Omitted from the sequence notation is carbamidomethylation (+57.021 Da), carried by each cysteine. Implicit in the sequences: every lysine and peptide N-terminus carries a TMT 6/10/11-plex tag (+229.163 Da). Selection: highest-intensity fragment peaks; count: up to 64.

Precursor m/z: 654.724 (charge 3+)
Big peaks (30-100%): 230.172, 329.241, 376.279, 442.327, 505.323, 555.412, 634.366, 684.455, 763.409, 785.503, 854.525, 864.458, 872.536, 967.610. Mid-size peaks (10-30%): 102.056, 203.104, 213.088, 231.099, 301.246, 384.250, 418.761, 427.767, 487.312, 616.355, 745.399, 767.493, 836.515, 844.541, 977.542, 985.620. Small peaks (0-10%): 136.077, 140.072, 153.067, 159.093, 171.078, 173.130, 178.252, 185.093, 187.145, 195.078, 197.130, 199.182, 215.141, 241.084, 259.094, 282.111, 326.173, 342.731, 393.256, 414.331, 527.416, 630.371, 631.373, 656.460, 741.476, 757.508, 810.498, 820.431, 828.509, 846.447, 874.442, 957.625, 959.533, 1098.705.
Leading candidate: VIIETSLLTEEEK
Reliability: confident, 99%
Mods: only the fixed ones
Monoisotopic mass: 1961.1338 Da
Matched intensity: 87%
Bond coverage: 12 of 12
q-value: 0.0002
Protein match: Deoxyribose-phosphate aldolase (deoC, B8FUK9)
Residues: 128-140
Order taken from the database: none
Interpreted peaks: 102.056 immonium E, 187.145 internal LT-CO, 197.130 internal LT-H2O, 203.104 internal ET-CO, 213.088 internal ET-H2O, 215.141 internal LT, 230.172 intact tag, 231.099 internal ET, 241.084 internal EE-H2O, 259.094 internal EE, 301.246 a1, 329.241 b1, 376.279 y1, 414.331 a2, 442.327 b2, 487.312 y2-H2O, 505.323 y2, 527.416 a3, 555.412 b3, 616.355 y3-H2O, 634.366 y3, 656.460 a4, 684.455 b4, 745.399 y4-H2O, 757.508 a5, 763.409 y4, 767.493 b5-H2O, 785.503 b5, 844.541 a6, 846.447 y5-H2O, 854.525 b6-H2O, 864.458 y5, 872.536 b6, 957.625 a7, 959.533 y6-H2O, 967.610 b7-H2O, 977.542 y6, 985.620 b7, 1098.705 b8

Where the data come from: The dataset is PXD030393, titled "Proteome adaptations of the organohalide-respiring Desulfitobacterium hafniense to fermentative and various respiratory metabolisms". Biological source: Desulfitobacterium hafniense DCB-2. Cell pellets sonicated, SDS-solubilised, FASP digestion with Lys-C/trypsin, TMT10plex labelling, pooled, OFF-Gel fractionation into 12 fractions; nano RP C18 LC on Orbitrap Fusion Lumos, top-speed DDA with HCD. Recorded for this sample: strain: DCB-2; material: cells; extract: OFF-Gel peptide fraction; fraction: 01. Digestion was done with trypsin. Tandem mass spectra were obtained on Orbitrap Fusion Lumos by means of HCD fragmentation.